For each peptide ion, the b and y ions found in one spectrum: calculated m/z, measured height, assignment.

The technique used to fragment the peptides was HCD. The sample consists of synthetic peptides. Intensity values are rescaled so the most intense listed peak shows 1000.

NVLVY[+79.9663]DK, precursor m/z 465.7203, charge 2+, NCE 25
147.113 / 10 <y1>; 214.119 / 290 <b2>; 262.140 / 20 <y2>; 327.203 / 80 <b3>; 359.165 / 30 <y5 2+>;
505.169 / 190 <y3>; 604.238 / 360 <y4>; 717.322 / 1000 <y5>; 816.390 / 10 <y6>

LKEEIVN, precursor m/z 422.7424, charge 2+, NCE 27
133.061 / 1000 <y1>; 232.129 / 120 <y2>; 242.186 / 70 <b2>; 307.181 / 20 <b5 2+>; 371.229 / 40 <b3>;
500.271 / 170 <b4>; 613.356 / 310 <b5>; 712.424 / 140 <b6>

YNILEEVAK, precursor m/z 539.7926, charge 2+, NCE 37
147.113 / 180 <y1>; 218.150 / 390 <y2>; 278.114 / 1000 <b2>; 317.218 / 290 <y3>; 391.198 / 60 <b3>;
446.261 / 230 <y4>; 575.304 / 460 <y5>; 688.388 / 530 <y6>; 801.472 / 250 <y7>; 915.515 / 110 <y8>

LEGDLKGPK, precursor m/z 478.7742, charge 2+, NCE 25
147.113 / 20 <y1>; 243.134 / 430 <b2>; 244.166 / 10 <y2>; 300.155 / 20 <b3>; 301.187 / 80 <y3>;
357.711 / 110 <y7 2+>; 415.182 / 30 <b4>; 422.232 / 200 <y8 2+>; 429.282 / 20 <y4>; 528.266 / 20 <b5>;
542.366 / 70 <y5>; 656.361 / 10 <b6>; 657.393 / 30 <y6>; 713.383 / 10 <b7>; 714.414 / 1000 <y7>;
810.436 / 10 <b8>; 843.457 / 300 <y8>

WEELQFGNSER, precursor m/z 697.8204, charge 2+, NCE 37
175.119 / 450 <y1>; 304.162 / 80 <y2>; 316.129 / 690 <b2>; 355.167 / 10 <y6 2+>; 391.194 / 140 <y3>;
445.172 / 350 <b3>; 505.237 / 100 <y4>; 558.256 / 50 <b4>; 562.258 / 710 <y5>; 709.326 / 1000 <y6>;
837.385 / 730 <y7>; 950.469 / 560 <y8>; 1079.512 / 730 <y9>; 1208.554 / 340 <y10>

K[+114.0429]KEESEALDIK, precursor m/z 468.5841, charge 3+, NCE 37
147.113 / 640 <y1>; 244.658 / 20 <y4 2+>; 260.197 / 1000 <y2>; 315.166 / 60 <b4 2+>; 358.682 / 20 <b5 2+>;
371.240 / 100 <b2>; 375.224 / 390 <y3>; 488.308 / 330 <y4>; 500.283 / 90 <b3>; 559.345 / 590 <y5>;
629.325 / 100 <b4>; 688.388 / 150 <y6>; 716.357 / 80 <b5>; 775.420 / 120 <y7>; 845.400 / 60 <b6>;
904.462 / 30 <y8>; 916.437 / 60 <b7>; 1033.505 / 40 <y9>

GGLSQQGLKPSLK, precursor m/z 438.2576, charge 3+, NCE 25
115.050 / 50 <b2>; 147.113 / 30 <y1>; 228.134 / 60 <b3>; 315.166 / 20 <b4>; 371.745 / 20 <y7 2+>;
435.774 / 50 <y8 2+>; 444.282 / 70 <y4>; 499.803 / 80 <y9 2+>; 543.319 / 1000 <y10 2+>; 572.377 / 20 <y5>;
599.861 / 130 <y11 2+>; 742.482 / 30 <y7>; 870.541 / 20 <y8>

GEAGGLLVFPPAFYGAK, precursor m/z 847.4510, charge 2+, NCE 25
187.071 / 10 <b2>; 258.108 / 20 <b3>; 275.171 / 20 <y3>; 315.130 / 10 <b4>; 372.151 / 30 <b5>;
438.235 / 40 <y4>; 485.235 / 180 <b6>; 585.303 / 30 <y5>; 598.320 / 250 <b7>; 697.388 / 290 <b8>;
753.393 / 40 <y7>; 844.456 / 190 <b9>; 850.446 / 950 <y8>; 997.514 / 1000 <y9>; 1096.583 / 610 <y10>;
1209.667 / 400 <y11>; 1322.751 / 30 <y12>; 1379.772 / 20 <y13>; 1436.794 / 10 <y14>

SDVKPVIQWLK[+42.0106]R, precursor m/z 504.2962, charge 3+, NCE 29
175.119 / 100 <y1>; 203.066 / 130 <b2>; 229.658 / 60 <y3 2+>; 302.135 / 30 <b3>; 322.698 / 30 <y4 2+>;
345.224 / 200 <y2>; 458.309 / 410 <y3>; 527.282 / 20 <b5>; 541.329 / 80 <y8 2+>; 605.377 / 160 <y9 2+>;
626.351 / 600 <b6>; 644.388 / 1000 <y4>; 654.911 / 20 <y10 2+>; 739.435 / 300 <b7>; 772.446 / 320 <y5>;
867.493 / 120 <b8>; 885.531 / 30 <y6>; 1081.652 / 110 <y8>

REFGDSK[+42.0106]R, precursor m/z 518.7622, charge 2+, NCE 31
175.119 / 480 <y1>; 286.151 / 90 <b2>; 345.224 / 90 <y2>; 432.257 / 1000 <y3>; 490.241 / 50 <b4>;
604.305 / 40 <y5>; 605.268 / 960 <b5>; 692.300 / 190 <b6>; 751.373 / 240 <y6>; 862.405 / 280 <b7>;
880.416 / 370 <y7>